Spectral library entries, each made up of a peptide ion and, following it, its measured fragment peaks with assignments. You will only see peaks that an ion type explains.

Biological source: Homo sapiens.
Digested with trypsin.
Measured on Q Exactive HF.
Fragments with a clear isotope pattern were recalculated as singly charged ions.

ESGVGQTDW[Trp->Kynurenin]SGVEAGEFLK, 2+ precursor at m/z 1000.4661
peak(147.11, 47) "y1"
peak(157.10, 23) "int. GV"
peak(186.09, 45) "int. GQ"
peak(199.07, 36) "b2-H2O"
peak(244.13, 19) "int. SGV"
peak(256.09, 46) "b3-H2O"
peak(260.20, 29) "y2"
peak(274.10, 62) "b3"
peak(285.16, 24) "int. VGQ"
peak(334.14, 26) "int. GEF"
peak(355.16, 44) "b4-H2O"
peak(407.26, 54) "y3"
peak(412.18, 30) "b5-H2O"
peak(593.32, 88) "y5"
peak(664.36, 66) "y6"
peak(793.40, 83) "y7"
peak(949.49, 100) "y9"
peak(1036.52, 60) "y10"
peak(1226.58, 55) "y11"
peak(1341.63, 41) "y12"
peak(1442.68, 95) "y13"
peak(1570.73, 25) "y14"
peak(1627.76, 42) "y15"
Estimated confidence: good

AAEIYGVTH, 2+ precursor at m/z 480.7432
peak(156.08, 100) "y1"
peak(239.11, 34) "y2-H2O"
peak(244.13, 8) "a3"
peak(257.12, 89) "y2"
peak(272.12, 51) "b3"
peak(334.18, 5) "int. IYG"
peak(356.19, 8) "y3"
peak(395.20, 9) "y4-H2O"
peak(413.21, 56) "y4"
peak(558.26, 7) "y5-H2O"
peak(576.28, 59) "y5"
peak(689.36, 13) "y6"
peak(800.38, 7) "y7-H2O"
peak(818.40, 5) "y7"
Estimated confidence: firm